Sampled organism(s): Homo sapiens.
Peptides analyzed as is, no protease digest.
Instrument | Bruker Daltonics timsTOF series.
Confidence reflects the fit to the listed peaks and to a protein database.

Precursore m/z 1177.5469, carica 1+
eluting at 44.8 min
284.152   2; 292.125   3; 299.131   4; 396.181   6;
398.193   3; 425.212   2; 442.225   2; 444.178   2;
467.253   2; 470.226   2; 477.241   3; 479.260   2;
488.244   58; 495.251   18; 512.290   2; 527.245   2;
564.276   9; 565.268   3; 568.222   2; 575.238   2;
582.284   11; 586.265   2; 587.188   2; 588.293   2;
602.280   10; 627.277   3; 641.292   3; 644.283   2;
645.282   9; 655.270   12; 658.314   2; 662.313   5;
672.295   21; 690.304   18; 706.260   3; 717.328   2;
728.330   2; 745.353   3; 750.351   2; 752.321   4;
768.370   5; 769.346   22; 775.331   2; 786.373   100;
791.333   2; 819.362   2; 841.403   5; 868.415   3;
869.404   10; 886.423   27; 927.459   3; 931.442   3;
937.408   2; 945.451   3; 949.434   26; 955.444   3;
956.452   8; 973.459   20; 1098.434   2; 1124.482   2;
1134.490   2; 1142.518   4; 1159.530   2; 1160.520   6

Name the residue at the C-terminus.
W = tryptophan.

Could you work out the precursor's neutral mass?
The expression (m/z − 1.00728) × 1 evaluates to 1176.540 Da.

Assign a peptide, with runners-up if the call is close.
1. DLYPSNPVSW, probability 0.99

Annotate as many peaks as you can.
mz,ion
292.13,y2
488.24,y4
602.28,y5
786.37,y7
949.43,y8
690.30,b6
886.42,b8
973.46,b9
768.37,y7-H2O
672.30,b6-H2O
769.35,b7-H2O
868.42,b8-H2O
869.40,b8-NH3
955.44,b9-H2O
662.31,a6
945.45,a9
1159.53,p-H2O
1160.52,p-NH3
299.13,int. PSN
396.18,int. PSNP
495.25,int. PSNPV
582.28,int. PSNPVS

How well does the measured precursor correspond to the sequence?
With a calculated m/z of 1177.5524, the error comes to -4.7 ppm.

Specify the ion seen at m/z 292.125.
m/z 292.125 is assigned as y2, that is, the last 2 residues (SW), charge 1+.